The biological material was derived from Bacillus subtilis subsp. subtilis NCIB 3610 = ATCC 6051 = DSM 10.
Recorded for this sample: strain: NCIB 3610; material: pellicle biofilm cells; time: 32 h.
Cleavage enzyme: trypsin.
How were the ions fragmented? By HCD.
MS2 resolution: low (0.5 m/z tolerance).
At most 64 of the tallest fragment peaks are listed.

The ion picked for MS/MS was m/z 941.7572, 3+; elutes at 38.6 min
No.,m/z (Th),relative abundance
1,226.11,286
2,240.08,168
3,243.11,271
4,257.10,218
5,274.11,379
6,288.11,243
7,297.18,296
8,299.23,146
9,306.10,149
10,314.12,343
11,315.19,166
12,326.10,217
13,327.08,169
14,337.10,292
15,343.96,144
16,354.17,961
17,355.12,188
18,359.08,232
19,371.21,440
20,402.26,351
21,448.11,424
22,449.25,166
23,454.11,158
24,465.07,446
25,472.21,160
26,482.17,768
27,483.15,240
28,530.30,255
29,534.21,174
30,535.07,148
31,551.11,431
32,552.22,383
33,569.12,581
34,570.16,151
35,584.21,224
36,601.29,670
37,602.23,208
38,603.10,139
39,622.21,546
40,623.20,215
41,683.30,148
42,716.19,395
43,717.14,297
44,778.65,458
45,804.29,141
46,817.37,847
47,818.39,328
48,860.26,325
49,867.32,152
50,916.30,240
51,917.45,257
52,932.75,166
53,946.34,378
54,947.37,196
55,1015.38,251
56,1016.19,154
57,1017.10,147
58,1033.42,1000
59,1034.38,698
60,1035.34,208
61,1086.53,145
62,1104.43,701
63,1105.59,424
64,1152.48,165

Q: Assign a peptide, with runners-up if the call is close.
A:
1. (-17.03)-QNQQSAGQQGQFGTEFASETDAQQVR	very high, 99%

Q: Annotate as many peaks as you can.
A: 274.11 is y(2) | 402.26 is y(3) | 530.30 is y(4) | 601.29 is y(5) | 716.19 is y(6) | 817.37 is y(7) | 946.34 is y(8) | 1033.42 is y(9) | 1104.43 is y(10) | 226.11 is b(2) | 354.17 is b(3) | 482.17 is b(4) | 569.12 is b(5) | 860.26 is b(16)++ | 257.10 is y(2)-NH3 | 584.21 is y(5)-NH3 | 1015.38 is y(9)-H2O | 465.07 is b(4)-NH3 | 551.11 is b(5)-H2O | 622.21 is b(6)-H2O | 326.10 is a(3) | 454.11 is a(4) | 355.12 is b(3) M+1 | 483.15 is b(4) M+1 | 570.16 is b(5) M+1 | 602.23 is y(5) M+1 | 818.39 is y(7) M+1 | 947.37 is y(8) M+1 | 1016.19 is y(9)-H2O M+1 | 1034.38 is y(9) M+1 | 1105.59 is y(10) M+1

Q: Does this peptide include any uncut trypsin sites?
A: No, none.

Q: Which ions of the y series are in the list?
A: y2, y3, y4, y5, y6, y7, y8, y9 and y10.

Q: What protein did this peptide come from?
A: Small, acid-soluble spore protein gamma-type (sspE, P07784), residues 45 to 70.

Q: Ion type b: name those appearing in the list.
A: b2, b3, b4, b5 and b16.